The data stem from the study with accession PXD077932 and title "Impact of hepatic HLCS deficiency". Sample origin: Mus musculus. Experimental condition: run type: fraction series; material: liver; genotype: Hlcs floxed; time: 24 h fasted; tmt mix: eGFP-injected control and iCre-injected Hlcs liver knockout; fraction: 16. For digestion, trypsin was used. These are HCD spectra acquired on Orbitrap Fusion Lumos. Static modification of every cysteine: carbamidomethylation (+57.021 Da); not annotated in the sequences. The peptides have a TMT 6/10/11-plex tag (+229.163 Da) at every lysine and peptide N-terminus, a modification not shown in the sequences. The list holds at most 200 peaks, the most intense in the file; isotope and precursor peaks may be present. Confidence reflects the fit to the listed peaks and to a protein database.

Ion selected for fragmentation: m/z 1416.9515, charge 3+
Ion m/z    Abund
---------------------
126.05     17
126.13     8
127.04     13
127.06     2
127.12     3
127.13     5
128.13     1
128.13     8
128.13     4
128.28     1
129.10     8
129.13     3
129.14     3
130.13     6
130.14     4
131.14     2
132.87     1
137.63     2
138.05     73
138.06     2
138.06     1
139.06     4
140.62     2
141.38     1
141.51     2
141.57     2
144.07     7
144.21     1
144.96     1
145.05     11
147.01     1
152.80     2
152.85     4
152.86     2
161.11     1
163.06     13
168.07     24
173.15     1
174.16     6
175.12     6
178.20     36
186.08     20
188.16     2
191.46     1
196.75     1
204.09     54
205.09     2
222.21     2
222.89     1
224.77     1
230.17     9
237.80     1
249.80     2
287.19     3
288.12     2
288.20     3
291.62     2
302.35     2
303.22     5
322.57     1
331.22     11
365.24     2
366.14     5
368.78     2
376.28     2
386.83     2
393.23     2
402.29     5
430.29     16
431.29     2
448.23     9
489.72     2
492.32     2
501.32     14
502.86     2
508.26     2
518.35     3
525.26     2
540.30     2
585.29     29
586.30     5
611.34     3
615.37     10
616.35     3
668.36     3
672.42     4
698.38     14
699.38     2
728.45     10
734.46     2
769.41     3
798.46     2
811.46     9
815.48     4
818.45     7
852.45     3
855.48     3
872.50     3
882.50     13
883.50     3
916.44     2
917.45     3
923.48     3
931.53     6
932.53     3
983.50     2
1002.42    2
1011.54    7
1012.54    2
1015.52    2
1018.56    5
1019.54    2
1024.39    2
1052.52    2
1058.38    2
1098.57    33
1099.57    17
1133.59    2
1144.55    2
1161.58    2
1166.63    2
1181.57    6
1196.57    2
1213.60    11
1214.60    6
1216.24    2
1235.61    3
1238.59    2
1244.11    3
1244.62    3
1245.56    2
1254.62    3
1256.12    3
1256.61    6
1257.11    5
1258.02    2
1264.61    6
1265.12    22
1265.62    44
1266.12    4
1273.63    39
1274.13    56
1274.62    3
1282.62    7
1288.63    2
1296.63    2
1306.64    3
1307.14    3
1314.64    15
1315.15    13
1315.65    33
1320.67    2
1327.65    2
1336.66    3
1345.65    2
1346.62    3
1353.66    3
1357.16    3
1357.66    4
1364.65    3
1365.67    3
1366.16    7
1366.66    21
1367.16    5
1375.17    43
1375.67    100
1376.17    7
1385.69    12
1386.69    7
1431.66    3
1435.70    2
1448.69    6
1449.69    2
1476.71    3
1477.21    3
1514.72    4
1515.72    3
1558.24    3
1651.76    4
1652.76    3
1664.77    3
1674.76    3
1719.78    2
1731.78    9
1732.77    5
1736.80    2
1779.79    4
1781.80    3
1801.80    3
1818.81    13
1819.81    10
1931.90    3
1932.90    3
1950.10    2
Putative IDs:
#1 TVAN[Glycan:HexNAc2Hex8]LSGCEATDSEALIHCLR - 90%
PTMs: an N-glycan of composition HexNAc2Hex8 on N4 | Monoisotopic mass: 4247.8281 Da | Share of listed intensity explained: 65% | Taxon: Mus musculus | Order not shown by the fragments: none
Peak identities: 175.12: y1 +R; 288.20: y2 +L; 448.23: y3 +C; 585.29: y4 +H; 698.38: y5 +I; 811.46: y6 +L; 882.50: y7 +A; 1011.54: y8 +E; 1098.57: y9 +S; 1213.60: y10 +D; 1314.64: y11 +T; 1385.69: y12 +A; 1514.72: y13 +E; 1674.76: y14 +C; 1731.78: y15 +G; 1818.81: y16 +S; 1931.90: y17 +L; 331.22: b1 +T; 430.29: b2 +V; 501.32: b3 +A; 615.37: b4 +N; 728.45: b5 +L; 815.48: b6 +S; 872.50: b7 +G; 1161.58: b9 +CE; 1448.69: b12 +ATD; 1664.77: b14 +SE; 1196.57: y10-17; 1801.80: y16-17; 855.48: b7-17; 1315.65: b11-18; 1431.66: b12-17; 303.22: a1; 402.29: a2; 1133.59: a9; 138.05: HexNAc fragment; 144.07: HexNAc fragment; 168.07: HexNAc-2H2O; 186.08: HexNAc-H2O; 204.09: HexNAc; 366.14: HexHexNAc; 1273.63: Y0^2+; 1375.17: Y1^2+; 1476.71: Y2^2+; 1719.78: Y5^2+; 288.12: int ATD; 230.17: cleaved tag; 126.13: reporter; 127.12: reporter; 127.13: reporter; 128.13: reporter; 128.13: reporter; 128.13: reporter; 129.13: reporter; 129.14: reporter; 130.13: reporter; 130.14: reporter; 131.14: reporter; 139.06: HexNAc fragment 13C; 205.09: HexNAc 13C; 431.29: b2 13C; 586.30: y4 13C; 699.38: y5 13C; 883.50: y7 13C; 1012.54: y8 13C; 1099.57: y9 13C; 1214.60: y10 13C; 1274.13: Y0^2+ 13C; 1274.62: Y0^2+ 13C2; 1375.67: Y1^2+ 13C; 1376.17: Y1^2+ 13C2; 1386.69: y12 13C; 1449.69: b12 13C; 1477.21: Y2^2+ 13C; 1515.72: y13 13C; 1732.77: y15 13C; 1819.81: y16 13C; 1932.90: y17 13C